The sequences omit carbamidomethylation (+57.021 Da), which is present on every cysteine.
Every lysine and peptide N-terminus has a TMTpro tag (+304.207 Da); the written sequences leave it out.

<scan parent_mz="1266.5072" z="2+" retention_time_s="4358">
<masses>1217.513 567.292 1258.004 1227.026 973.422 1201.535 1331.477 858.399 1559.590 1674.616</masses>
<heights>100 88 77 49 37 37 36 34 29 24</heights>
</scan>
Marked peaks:
567.292	y5
858.399	b5
973.422	b6
1201.535	b8
1217.513	prec-H3PO4²⁺
1258.004	prec-NH3²⁺
1331.477	y11
1559.590	y13
1674.616	y14
Peptide: SMGYDDLDY(ph)GMMSDYGTAR 55%
Neutral mass: 2531.000 Da

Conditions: The biological source of the sample is Homo sapiens. Phosphoproteomics study of how lung adenocarcinoma cells with ROS1 fusions adapt their signalling shortly after ALK/ROS1 kinase inhibition, focusing on Mig6 and EGFR feedback. Patient-derived ROS1 fusion cells (Cuto28) were treated with DMSO, afatinib, crizotinib or entrectinib, alone or combined with afatinib, in triplicate. The samples were TMT-multiplexed with a pooled boosting channel and profiled for tyrosine and global phosphorylation. Sample details: strain: Cuto28 (ROS1 fusion lung adenocarcinoma cell line); material: cells. The proteins underwent trypsin digestion. Note that the instrument was Q Exactive.